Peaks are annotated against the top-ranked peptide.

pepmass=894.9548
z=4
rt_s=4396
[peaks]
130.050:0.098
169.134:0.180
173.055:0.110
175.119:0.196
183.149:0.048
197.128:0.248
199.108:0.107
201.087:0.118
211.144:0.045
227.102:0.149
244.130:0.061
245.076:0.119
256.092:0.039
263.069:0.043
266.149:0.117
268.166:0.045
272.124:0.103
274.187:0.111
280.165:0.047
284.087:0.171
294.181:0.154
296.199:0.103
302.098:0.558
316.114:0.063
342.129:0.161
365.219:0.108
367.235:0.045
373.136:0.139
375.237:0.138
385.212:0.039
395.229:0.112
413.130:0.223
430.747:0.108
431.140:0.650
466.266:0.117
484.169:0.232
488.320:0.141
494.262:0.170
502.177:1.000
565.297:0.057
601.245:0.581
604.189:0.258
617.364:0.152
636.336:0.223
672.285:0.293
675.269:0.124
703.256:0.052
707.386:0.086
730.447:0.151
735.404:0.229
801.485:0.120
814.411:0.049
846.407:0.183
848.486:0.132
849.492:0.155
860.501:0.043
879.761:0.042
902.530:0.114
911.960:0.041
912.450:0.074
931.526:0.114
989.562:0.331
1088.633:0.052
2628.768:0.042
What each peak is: 130.050 = b1, 169.134 = PV-CO internal, 173.055 = GD internal, 175.119 = y1, 183.149 = IP-CO internal, 197.128 = PV internal, 199.108 = PE-CO internal, 201.087 = EA internal, 211.144 = IP internal, 227.102 = PE internal, 245.076 = DE internal, 263.069 = DM(ox) internal, 268.166 = APV internal, 272.124 = AEA internal, 274.187 = y2, 284.087 = b3-H2O, 294.181 = VPP internal, 296.199 = PVV internal, 302.098 = b3, 316.114 = DEA internal, 342.129 = PED internal, 365.219 = PPVA internal, 367.235 = APVV internal, 373.136 = GDEA internal, 375.237 = y3, 413.130 = b4-H2O, 431.140 = b4, 484.169 = b5-H2O, 488.320 = y4, 494.262 = PPVAE internal, 502.177 = b5, 565.297 = PPVAEA internal, 601.245 = b6, 604.189 = PEDM(ox)D internal, 617.364 = y5, 672.285 = b7, 703.256 = PEDM(ox)DV internal, 730.447 = y6, 801.485 = y7, 814.411 = y15-CH4SO^2, 846.407 = y15^2, 902.530 = y8, 989.562 = y9, 1088.633 = y10
Candidates:
1. (ac)-SGDEAVAAPVVPPVAEAAVIPEDM(ox)DVSTALELTVR (almost certain, 99%)
Mods: acetylation on the N-terminus and oxidation on M24 | Molecular formula: C155H254N38O56S | Precursor error: -0.4 ppm | Explained intensity: 81% | Bond coverage: 17 of 34 | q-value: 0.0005 | Taxon: Arabidopsis thaliana

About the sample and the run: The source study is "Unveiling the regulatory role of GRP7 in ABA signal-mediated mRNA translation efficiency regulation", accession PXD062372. The biological source of the sample is Arabidopsis thaliana. The sample: material: seedlings, 3 days old; strain: Col-0; genotype: pACTIN2::FLAG-eL18y transgenic; extract: anti-FLAG immunoprecipitate; method: in-gel digest, nanoLC-MS/MS Q Exactive. The protease here was trypsin. Fragmented by HCD.